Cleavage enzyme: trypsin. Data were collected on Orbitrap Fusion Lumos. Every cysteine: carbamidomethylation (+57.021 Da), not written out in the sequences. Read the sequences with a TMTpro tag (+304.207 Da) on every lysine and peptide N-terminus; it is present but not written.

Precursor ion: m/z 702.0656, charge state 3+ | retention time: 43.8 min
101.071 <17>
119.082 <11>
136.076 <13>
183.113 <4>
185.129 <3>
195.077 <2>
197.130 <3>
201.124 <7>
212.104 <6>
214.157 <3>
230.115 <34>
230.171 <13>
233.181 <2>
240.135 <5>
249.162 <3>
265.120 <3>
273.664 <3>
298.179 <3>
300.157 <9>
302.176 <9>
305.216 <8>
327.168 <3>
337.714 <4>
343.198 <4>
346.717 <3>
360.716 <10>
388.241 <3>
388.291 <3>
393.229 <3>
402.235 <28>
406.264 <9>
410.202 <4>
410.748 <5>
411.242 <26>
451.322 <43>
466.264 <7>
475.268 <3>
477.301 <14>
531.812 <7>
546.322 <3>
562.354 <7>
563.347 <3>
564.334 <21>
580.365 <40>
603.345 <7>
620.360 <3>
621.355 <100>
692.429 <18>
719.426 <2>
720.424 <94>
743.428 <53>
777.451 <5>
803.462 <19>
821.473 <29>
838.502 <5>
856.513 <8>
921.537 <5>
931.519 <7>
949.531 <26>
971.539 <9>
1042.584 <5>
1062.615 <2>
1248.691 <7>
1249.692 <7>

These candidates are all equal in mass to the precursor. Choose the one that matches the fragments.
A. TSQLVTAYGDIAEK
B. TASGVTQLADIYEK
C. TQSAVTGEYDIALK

B = TASGVTQLADIYEK.

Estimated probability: 99%
Fragment ions: 451.322 y_1, 580.365 y_2, 743.428 y_3, 856.513 y_4, 971.539 y_5, 1042.584 y_6, 406.264 b_1, 477.301 b_2, 564.334 b_3, 621.355 b_4, 720.424 b_5, 821.473 b_6, 949.531 b_7, 1062.615 b_8, 1248.691 b_10, 562.354 y_2-H2O, 838.502 y_4-H2O, 546.322 b_3-H2O, 603.345 b_4-H2O, 803.462 b_6-H2O, 931.519 b_7-H2O, 692.429 a_5, 921.537 a_7, 183.113 internal VT-H2O, 185.129 internal LA, 201.124 internal VT, 212.104 internal TQ-H2O, 230.115 internal TQ, 300.157 internal LAD, 343.198 internal TQL, 101.071 Q immonium, 136.076 Y immonium, 305.216 cleaved tag, 1249.692 b_10 isotope